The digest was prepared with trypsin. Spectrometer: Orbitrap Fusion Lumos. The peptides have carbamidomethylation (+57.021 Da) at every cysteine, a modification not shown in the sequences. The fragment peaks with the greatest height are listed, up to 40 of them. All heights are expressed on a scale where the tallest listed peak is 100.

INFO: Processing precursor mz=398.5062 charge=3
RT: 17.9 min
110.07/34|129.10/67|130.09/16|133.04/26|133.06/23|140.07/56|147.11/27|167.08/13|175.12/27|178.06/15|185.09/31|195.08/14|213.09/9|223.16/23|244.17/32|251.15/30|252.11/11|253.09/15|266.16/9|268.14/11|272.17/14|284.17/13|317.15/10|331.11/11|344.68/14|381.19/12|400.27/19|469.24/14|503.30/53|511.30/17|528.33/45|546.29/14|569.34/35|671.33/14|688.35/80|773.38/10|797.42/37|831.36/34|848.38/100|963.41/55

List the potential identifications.
ETDCCQRPK (0.99)

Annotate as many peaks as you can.
848.38 y6, 688.35 y5, 129.10 y1-H2O, 963.41 y7, 528.33 y4, 831.36 y6-NH3, 244.17 y2, 147.11 y1, 133.04 immonium C(cam), 400.27 y3, 511.30 y4-NH3, 130.09 y1-NH3, 671.33 y5-NH3, 344.68 y5 2+, 213.09 b2-H2O

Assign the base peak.
The ion at m/z 848.38 is y6, corresponding to the last 6 residues (CCQRPK), charge 1+.

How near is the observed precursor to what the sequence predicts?
The error is +0.2 ppm relative to the theoretical m/z of 398.5061.